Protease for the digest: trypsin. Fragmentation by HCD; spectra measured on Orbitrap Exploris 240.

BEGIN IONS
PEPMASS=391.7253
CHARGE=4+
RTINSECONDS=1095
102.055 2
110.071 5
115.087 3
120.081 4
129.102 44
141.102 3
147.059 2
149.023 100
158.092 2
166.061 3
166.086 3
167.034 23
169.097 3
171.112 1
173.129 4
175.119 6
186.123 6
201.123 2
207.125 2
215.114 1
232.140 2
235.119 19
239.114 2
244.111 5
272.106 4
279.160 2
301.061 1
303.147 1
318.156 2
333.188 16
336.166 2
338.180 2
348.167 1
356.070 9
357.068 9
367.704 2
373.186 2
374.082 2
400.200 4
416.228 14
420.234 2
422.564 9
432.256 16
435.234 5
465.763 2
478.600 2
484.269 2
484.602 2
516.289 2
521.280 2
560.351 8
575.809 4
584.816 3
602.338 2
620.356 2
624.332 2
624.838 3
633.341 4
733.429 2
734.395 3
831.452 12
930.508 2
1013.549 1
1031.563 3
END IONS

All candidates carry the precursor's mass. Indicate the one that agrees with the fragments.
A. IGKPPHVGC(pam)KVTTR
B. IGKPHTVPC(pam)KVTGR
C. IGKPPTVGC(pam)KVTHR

It is B, IGKPHTVPC(pam)KVTGR. Compare the matched b and y ions: 6 for A, 19 for B and 6 for C.

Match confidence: 90%
Fragment assignments:
imm. H: 110.071
b3-H2O^2: 141.102
y1-NH3: 158.092
b2: 171.112
y1: 175.119
y2-NH3: 215.114
y2: 232.140
internal PHT-H2O: 318.156
y3: 333.188
internal PHT: 336.166
internal HTV: 338.180
y6^2: 367.704
internal PC(pam)K: 400.200
y7^2: 416.228
internal GKPH: 420.234
y11^3: 422.564
y4: 432.256
internal PHTV: 435.234
y8^2: 465.763
y13^3: 484.269
y13^3+i: 484.602
y9^2: 516.289
y5: 560.351
y10-H2O^2: 575.809
y10^2: 584.816
y11-H2O^2: 624.332
y11-H2O^2+i: 624.838
y11^2: 633.341
b7: 733.429
y6: 734.395
y7: 831.452
y8: 930.508
y9-H2O: 1013.549
y9: 1031.563